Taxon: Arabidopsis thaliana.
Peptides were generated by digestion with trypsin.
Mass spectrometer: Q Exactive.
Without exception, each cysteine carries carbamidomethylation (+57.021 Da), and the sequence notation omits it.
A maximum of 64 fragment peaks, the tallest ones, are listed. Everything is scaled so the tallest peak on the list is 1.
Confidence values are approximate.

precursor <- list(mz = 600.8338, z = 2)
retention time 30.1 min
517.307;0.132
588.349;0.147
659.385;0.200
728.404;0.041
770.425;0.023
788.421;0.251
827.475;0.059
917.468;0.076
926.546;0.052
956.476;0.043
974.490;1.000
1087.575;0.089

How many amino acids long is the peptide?
It has 12 residues.

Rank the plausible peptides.
LLGEEAAGITAR
Certainty: high

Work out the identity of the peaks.
517.307  y5
588.349  y6
659.385  y7
788.421  y8
917.468  y9
956.476  y10-18
974.490  y10
1087.575  y11

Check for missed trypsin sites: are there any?
It has none.

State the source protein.
Heat shock 70 kDa protein 17 (HSP70-17, F4JMJ1), residues 74 to 85 (other genes whose proteins hold it: 3).

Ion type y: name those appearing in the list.
y5, y6, y7, y8, y9, y10 and y11.